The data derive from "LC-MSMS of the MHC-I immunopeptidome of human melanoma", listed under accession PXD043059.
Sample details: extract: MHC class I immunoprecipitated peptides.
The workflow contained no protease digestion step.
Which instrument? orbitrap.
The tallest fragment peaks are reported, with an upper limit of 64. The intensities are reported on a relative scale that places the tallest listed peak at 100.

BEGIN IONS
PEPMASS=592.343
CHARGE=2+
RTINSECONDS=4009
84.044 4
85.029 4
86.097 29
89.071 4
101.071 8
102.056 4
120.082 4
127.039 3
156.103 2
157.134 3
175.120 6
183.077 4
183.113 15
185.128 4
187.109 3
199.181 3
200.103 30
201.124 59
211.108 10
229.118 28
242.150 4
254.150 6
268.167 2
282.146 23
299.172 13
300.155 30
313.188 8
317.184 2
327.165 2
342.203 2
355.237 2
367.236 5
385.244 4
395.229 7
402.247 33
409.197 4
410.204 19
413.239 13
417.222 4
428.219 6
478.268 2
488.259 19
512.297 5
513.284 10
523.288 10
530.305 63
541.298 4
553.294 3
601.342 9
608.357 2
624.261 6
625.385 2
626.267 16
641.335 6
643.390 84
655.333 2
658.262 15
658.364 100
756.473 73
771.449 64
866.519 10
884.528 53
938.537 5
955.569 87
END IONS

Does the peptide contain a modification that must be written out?
No reportable modification.

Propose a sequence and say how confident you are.
EVAQLIQGGRL (0.99)

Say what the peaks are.
84.044 → imm(E-18)
86.097 → imm(L/I)
101.071 → imm(Q)
102.056 → a1
200.103 → int AQ
201.124 → a2
211.108 → b2-18
229.118 → b2
242.150 → int QL
282.146 → b3-18
299.172 → int VAQ
300.155 → b3
313.188 → int AQL
355.237 → int QLI
402.247 → y4
410.204 → b4-18
428.219 → b4
513.284 → y5-17
523.288 → b5-18
530.305 → y5
541.298 → b5
643.390 → y6
756.473 → y7
884.528 → y8
938.537 → y9-17
955.569 → y9

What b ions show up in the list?
b2, b3, b4 and b5.